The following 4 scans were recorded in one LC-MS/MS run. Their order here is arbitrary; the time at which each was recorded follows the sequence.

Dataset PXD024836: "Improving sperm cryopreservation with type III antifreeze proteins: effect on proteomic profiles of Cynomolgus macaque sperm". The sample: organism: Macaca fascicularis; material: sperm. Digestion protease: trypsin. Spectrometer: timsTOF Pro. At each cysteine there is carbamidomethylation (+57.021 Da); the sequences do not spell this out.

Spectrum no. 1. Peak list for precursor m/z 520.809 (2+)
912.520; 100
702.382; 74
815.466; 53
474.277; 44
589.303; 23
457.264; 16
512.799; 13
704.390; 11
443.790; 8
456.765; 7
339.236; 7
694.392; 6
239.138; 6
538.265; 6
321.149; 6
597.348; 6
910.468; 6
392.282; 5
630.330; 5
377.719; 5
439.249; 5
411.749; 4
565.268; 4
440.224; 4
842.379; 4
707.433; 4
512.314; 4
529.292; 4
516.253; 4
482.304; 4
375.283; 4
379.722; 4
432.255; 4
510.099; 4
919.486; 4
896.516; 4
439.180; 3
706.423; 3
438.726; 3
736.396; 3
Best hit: KPLLDWLR - very high
Annotation: 912.52: y7; 702.38: y5; 815.47: y6; 474.28: y3; 589.30: y4; 456.77: y7^2; 339.24: b3; 439.25: internal-PLLD; 736.40: b6-NH3
Recorded at 42.3 min

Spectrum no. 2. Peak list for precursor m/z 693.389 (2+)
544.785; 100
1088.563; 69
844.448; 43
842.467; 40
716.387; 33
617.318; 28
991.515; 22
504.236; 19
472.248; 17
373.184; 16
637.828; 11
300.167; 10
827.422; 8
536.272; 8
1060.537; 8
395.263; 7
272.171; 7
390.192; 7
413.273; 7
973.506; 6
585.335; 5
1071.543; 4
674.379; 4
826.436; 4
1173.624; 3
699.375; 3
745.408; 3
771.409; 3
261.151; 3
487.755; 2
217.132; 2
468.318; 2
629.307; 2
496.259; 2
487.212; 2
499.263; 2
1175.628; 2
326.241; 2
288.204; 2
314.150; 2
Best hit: LVISMPASLGELR - very high
Annotation: 842.47: y8; 1060.54: y10; 395.26: b4-H2O; 413.27: b4; 973.51: y9; 674.38: y6; 1173.62: y11; 745.41: y7; 326.24: b3; 288.20: y2
Recorded at 60.9 min

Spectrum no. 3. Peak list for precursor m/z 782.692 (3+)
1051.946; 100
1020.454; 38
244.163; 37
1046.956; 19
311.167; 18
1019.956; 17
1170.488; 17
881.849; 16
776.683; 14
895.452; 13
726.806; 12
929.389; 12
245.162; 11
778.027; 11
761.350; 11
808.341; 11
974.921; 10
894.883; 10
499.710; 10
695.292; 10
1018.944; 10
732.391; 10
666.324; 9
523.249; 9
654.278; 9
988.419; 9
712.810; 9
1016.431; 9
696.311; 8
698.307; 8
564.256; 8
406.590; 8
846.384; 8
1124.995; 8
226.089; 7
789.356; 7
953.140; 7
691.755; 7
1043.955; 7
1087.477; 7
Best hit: PGVGPDGDFSSPGSGHYM(+15.99)LLDPK - very high
Annotation: 1051.95: b21^2; 244.16: y2; 1046.96: y20^2; 311.17: b4; 1170.49: b13; 776.68: precursor-H2O^3; 895.45: y7; 929.39: b10; 761.35: precursor-CH4SO^3; 695.29: b8; 732.39: y6; 523.25: b6; 1016.43: b11; 698.31: y20^3; 1125.00: y22^2; 1087.48: y21-H2O^2
Recorded at 40.6 min

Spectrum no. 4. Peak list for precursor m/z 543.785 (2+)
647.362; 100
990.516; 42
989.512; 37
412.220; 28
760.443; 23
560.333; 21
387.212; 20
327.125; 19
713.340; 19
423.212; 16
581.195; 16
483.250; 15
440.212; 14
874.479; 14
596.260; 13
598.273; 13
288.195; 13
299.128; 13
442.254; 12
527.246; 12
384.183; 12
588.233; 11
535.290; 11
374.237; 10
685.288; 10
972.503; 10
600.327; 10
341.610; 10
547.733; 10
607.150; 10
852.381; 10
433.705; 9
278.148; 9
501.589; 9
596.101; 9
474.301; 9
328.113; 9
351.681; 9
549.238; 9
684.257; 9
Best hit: PDNISSVLNK - very high
Annotation: 647.36: y6; 990.52: y9 13C; 989.51: y9; 760.44: y7; 560.33: y5; 327.13: b3; 713.34: b7; 440.21: b4; 874.48: y8; 596.26: b6-H2O; 299.13: a3; 527.25: b5; 374.24: y3; 972.50: y9-NH3
Recorded at 43.2 min